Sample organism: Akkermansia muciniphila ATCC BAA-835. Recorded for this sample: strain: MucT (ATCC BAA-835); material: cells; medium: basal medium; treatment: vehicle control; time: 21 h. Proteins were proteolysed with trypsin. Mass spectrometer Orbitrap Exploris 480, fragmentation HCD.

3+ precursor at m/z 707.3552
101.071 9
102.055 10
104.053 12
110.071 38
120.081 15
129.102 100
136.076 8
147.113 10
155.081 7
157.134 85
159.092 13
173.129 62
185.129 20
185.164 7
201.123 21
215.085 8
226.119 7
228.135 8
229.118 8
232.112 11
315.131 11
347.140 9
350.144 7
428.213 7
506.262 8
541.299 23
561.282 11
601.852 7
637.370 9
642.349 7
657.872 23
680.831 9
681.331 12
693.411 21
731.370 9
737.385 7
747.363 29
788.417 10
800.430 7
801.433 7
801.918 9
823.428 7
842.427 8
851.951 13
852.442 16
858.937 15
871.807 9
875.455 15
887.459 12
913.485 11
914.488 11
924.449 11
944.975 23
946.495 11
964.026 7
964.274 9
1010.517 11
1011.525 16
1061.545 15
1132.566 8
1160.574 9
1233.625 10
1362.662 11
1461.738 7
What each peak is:
| m/z | ion |
|---|---|
| 561.282 | y5 |
| 747.363 | y6 |
| 875.455 | y7 |
| 1061.545 | y8 |
| 1132.566 | y9 |
| 1233.625 | y10 |
| 1362.662 | y11 |
| 1461.738 | y12 |
| 731.370 | y12(2+) |
| 823.428 | y14(2+) |
| 851.951 | y15(2+) |
| 887.459 | y16(2+) |
| 944.975 | y17(2+) |
| 232.112 | b2 |
| 347.140 | b3 |
| 215.085 | b2-17 |
| 315.131 | internal-DAGA |
| 102.055 | E immonium |
| 104.053 | M immonium |
| 159.092 | W immonium |
Proposed peptide: CKDAGAIVETAWKWMTGPR (99%)
Precursor mass error: +4.5 ppm
Backbone bonds with an ion: 12 of 18
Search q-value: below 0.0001
From protein: UDP-glucose 4-epimerase (Amuc_1125, B2UR66)